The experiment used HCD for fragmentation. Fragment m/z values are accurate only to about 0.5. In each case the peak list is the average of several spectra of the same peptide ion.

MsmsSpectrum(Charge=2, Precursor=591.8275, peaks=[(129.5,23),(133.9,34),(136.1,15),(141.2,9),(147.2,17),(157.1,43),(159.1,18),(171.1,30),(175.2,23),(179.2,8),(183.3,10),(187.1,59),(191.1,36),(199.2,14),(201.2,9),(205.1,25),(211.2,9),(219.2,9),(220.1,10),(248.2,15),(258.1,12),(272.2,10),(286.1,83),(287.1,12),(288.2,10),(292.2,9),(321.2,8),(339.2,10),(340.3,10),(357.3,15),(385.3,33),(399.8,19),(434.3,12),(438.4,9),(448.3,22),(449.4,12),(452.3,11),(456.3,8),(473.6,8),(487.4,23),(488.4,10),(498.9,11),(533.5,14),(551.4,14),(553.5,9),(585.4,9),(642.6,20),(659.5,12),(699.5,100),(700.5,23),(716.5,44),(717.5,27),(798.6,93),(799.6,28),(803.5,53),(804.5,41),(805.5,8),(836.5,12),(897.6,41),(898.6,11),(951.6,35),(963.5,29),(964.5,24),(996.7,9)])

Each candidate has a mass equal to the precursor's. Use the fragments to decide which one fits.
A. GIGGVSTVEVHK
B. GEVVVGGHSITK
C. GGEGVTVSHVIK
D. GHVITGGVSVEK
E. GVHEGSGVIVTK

B
Matched b and y ions by option: 6 for A, 16 for B, 2 for C, 1 for D and 4 for E.

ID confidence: 99%
Peak identities: {"y1": 147.2, "y2": 248.2, "y4": 448.3, "y5": 585.4, "y6 2+": 321.2, "y7": 699.5, "y8": 798.6, "y8 2+": 399.8, "y9": 897.6, "y10": 996.7, "y10 2+": 498.9, "b2": 187.1, "b3": 286.1, "b4": 385.3, "a2": 159.1, "a3": 258.1, "a4": 357.3, "a5": 456.3, "y7 isotope": 700.5, "y8 isotope": 799.6, "y9 isotope": 898.6}